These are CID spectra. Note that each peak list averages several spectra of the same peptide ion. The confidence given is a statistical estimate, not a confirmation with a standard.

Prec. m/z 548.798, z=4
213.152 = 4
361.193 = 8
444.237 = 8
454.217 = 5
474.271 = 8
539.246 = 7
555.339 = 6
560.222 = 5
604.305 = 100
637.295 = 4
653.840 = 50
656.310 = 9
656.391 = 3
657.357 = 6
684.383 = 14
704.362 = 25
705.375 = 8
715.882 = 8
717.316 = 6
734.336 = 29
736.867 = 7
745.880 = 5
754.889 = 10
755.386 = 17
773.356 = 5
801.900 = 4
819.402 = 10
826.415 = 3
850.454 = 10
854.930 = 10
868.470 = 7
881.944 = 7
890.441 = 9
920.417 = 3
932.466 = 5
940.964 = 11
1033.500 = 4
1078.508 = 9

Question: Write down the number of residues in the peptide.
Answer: Peptide length = 20 residues.

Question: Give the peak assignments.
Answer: 637.295: y5; 734.336: y6 +P; 890.441: y7 +R; 604.305: y10++ +LGF; 653.840: y11++ +V; 704.362: y12++ +T; 754.889: y13++ +T; 819.402: y14++ +E; 854.930: y15++ +A; 940.964: y17++ +TA; 213.152: b2 +VL; 555.339: b6; 684.383: b7 +E; 717.316: y6-NH3; 539.246: y9-NH3++; 745.880: y13-H2O++; 881.944: y16-NH3++; 932.466: y17-NH3++; 868.470: b9-H2O; 656.391: a7; 361.193: internal-GFR; 474.271: internal-LGFR; 560.222: internal-PPSYD; 755.386: y13++ 13C

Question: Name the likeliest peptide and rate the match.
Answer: VLVTAAETTVLGFRPPSYDR (99%)

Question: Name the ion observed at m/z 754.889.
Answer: The peak at m/z 754.889 is assigned to y13++, which represents the last 13 residues (TTVLGFRPPSYDR), charge 2+.

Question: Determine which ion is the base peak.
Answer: It is y10++ at m/z 604.305: the last 10 residues (LGFRPPSYDR), charge 2+.

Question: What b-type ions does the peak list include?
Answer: b2, b6 and b7.